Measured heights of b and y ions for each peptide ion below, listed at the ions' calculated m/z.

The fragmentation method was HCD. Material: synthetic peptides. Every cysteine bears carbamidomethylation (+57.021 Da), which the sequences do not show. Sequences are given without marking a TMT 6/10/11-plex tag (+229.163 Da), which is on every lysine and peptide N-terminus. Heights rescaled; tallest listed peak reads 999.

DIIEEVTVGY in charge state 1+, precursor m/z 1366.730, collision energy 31
(345.197 | 170) b1;
(458.281 | 270) b2;
(571.365 | 280) b3;
(700.408 | 410) b4;
(829.450 | 999) b5;
(928.519 | 639) b6;
(1029.567 | 490) b7;
(1128.635 | 100) b8;
(1185.656 | 100) b9

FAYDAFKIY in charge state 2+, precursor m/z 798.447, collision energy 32
(377.239 | 410) b1;
(448.276 | 330) b2;
(611.339 | 150) b3;
(651.368 | 999) b7^2;
(652.423 | 180) y3;
(707.910 | 809) b8^2;
(726.366 | 709) b4;
(797.403 | 160) b5;
(799.492 | 140) y4;
(870.529 | 440) y5;
(944.472 | 110) b6;
(985.556 | 130) y6;
(1148.619 | 150) y7;
(1219.656 | 210) y8

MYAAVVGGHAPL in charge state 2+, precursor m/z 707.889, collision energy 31
(229.155 | 270) y2;
(300.192 | 50) y3;
(361.211 | 20) b1;
(524.274 | 10) b2;
(558.297 | 999) b9^2;
(593.816 | 629) b10^2;
(595.311 | 40) b3;
(642.342 | 90) b11^2;
(666.348 | 90) b4;
(765.417 | 210) b5;
(864.485 | 160) b6;
(921.507 | 80) b7;
(978.528 | 410) b8;
(1115.587 | 60) b9;
(1186.624 | 60) b10

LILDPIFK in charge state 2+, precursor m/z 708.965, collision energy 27
(343.254 | 150) b1;
(376.276 | 60) y1;
(456.338 | 160) b2;
(523.344 | 60) y2;
(569.422 | 150) b3;
(684.449 | 959) b4;
(733.481 | 999) y4;
(848.508 | 90) y5;
(894.586 | 30) b6;
(961.592 | 100) y6;
(1041.655 | 40) b7;
(1074.676 | 90) y7

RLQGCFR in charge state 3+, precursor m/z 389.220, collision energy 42
(175.119 | 999) y1;
(193.639 | 190) b1^2;
(314.211 | 70) b3^2;
(322.187 | 360) y2;
(342.721 | 110) b4^2;
(422.737 | 100) b5^2;
(482.218 | 130) y3;
(499.355 | 150) b2;
(539.240 | 380) y4;
(667.298 | 80) y5;
(684.435 | 50) b4;
(780.382 | 130) y6

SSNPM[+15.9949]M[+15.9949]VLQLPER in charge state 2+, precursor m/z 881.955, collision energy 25
(175.119 | 500) y1;
(317.202 | 250) b1;
(401.214 | 749) y3;
(404.234 | 250) b2;
(518.277 | 999) b3;
(1245.633 | 250) y10;
(1362.696 | 250) b10

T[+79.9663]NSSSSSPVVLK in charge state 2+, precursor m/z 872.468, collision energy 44
(376.276 | 999) y1;
(411.184 | 100) b1;
(489.360 | 609) y2;
(525.227 | 20) b2;
(588.428 | 340) y3;
(612.259 | 20) b3;
(687.497 | 30) y4;
(784.549 | 260) y5;
(871.581 | 50) y6;
(958.613 | 40) y7;
(1045.646 | 20) y8;
(1132.677 | 10) y9;
(1219.710 | 10) y10;
(1333.752 | 10) y11

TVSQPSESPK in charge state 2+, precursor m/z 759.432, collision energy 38
(331.218 | 460) b1;
(376.276 | 220) y1;
(430.286 | 290) b2;
(437.248 | 50) y6^2;
(473.328 | 699) y2;
(517.318 | 330) b3;
(560.361 | 350) y3;
(645.377 | 559) b4;
(689.403 | 80) y4;
(829.462 | 60) b6;
(873.488 | 999) y6;
(958.504 | 170) b7;
(1045.536 | 180) b8;
(1088.578 | 180) y8;
(1187.647 | 100) y9

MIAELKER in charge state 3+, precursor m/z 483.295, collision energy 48
(175.119 | 999) y1;
(304.162 | 100) y2;
(361.211 | 969) b1;
(387.755 | 80) y4^2;
(452.277 | 20) y5^2;
(474.295 | 589) b2;
(487.795 | 40) y6^2;
(545.332 | 410) b3;
(661.419 | 20) y3;
(674.374 | 340) b4;
(774.503 | 30) y4;
(787.459 | 60) b5;
(903.546 | 30) y5;
(974.583 | 60) y6;
(1087.667 | 30) y7

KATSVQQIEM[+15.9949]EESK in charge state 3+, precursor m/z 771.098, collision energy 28
(376.276 | 95) y1;
(423.776 | 48) b4^2;
(434.718 | 48) y5^2;
(463.308 | 285) y2;
(473.310 | 143) b5^2;
(537.340 | 333) b6^2;
(592.350 | 238) y3;
(601.369 | 999) b7^2;
(657.911 | 619) b8^2;
(721.393 | 238) y4;
(722.432 | 619) b9^2;
(795.950 | 143) b10^2;
(860.471 | 95) b11^2;
(868.428 | 143) y5;
(924.992 | 95) b12^2;
(945.613 | 95) b5;
(997.471 | 190) y6;
(1073.672 | 95) b6;
(1110.555 | 48) y7;
(1201.730 | 48) b7

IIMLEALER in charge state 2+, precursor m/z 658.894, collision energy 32
(175.119 | 709) y1;
(304.162 | 40) y2;
(343.254 | 999) b1;
(456.338 | 539) b2;
(488.283 | 470) y4;
(587.379 | 250) b3;
(617.325 | 80) y5;
(700.463 | 230) b4;
(730.409 | 110) y6;
(829.505 | 460) b5;
(861.450 | 260) y7;
(900.543 | 440) b6;
(974.534 | 519) y8;
(1013.627 | 170) b7;
(1142.669 | 210) b8

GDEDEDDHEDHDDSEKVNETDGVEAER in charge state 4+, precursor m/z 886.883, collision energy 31
(175.119 | 180) y1;
(375.199 | 140) y3;
(402.219 | 80) b2;
(504.241 | 40) y4;
(531.261 | 40) b3;
(571.725 | 270) b8^2;
(603.310 | 20) y5;
(636.247 | 360) b9^2;
(646.288 | 260) b4;
(660.331 | 500) y6;
(693.760 | 619) b10^2;
(720.340 | 130) y17^3;
(758.682 | 70) y18^3;
(762.290 | 180) b11^2;
(775.331 | 130) b5;
(776.324 | 160) b16^3;
(788.412 | 140) y12^2;
(801.696 | 100) y19^3;
(809.347 | 150) b17^3;
(819.803 | 260) b12^2;
(847.383 | 999) y20^3;
(852.934 | 40) y13^2;
(876.406 | 160) y8;
(877.317 | 300) b13^2;
(885.725 | 559) y21^3;
(890.358 | 609) b6;
(896.450 | 390) y14^2;
(924.058 | 140) b20^3;
(953.963 | 320) y15^2;
(962.401 | 659) b21^3;
(967.081 | 240) y23^3;
(981.408 | 60) b22^3;
(985.354 | 60) b15^2;
(1005.385 | 869) b7;
(1011.477 | 420) y16^2;
(1014.430 | 80) b23^3;
(1048.438 | 90) y25^3;
(1057.445 | 170) b24^3;
(1080.006 | 619) y17^2;
(1119.491 | 140) y10;
(1124.138 | 250) b26^3;
(1137.520 | 529) y18^2;
(1142.443 | 70) b8;
(1202.041 | 240) y19^2;
(1218.560 | 50) y11;
(1270.570 | 20) y20^2;
(1271.486 | 70) b9;
(1386.513 | 90) b10

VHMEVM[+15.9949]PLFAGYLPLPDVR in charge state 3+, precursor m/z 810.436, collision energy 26
(175.119 | 50) y1;
(274.187 | 320) y2;
(299.173 | 20) b3^2;
(329.239 | 20) b1;
(348.706 | 30) y6^2;
(363.694 | 210) b4^2;
(413.228 | 350) b5^2;
(466.298 | 70) b2;
(486.267 | 140) y4;
(486.746 | 999) b6^2;
(535.272 | 240) b7^2;
(591.814 | 370) b8^2;
(597.338 | 50) b3;
(599.351 | 20) y5;
(665.348 | 150) b9^2;
(696.404 | 689) y6;
(700.867 | 100) b10^2;
(726.381 | 130) b4;
(729.378 | 150) b11^2;
(809.488 | 170) y7;
(825.449 | 230) b5;
(867.451 | 10) b13^2;
(972.484 | 509) b6;
(1029.573 | 420) y9;
(1100.610 | 390) y10;
(1182.621 | 30) b8;
(1247.678 | 330) y11;
(1329.690 | 10) b9;
(1360.762 | 20) y12;
(1457.815 | 160) y13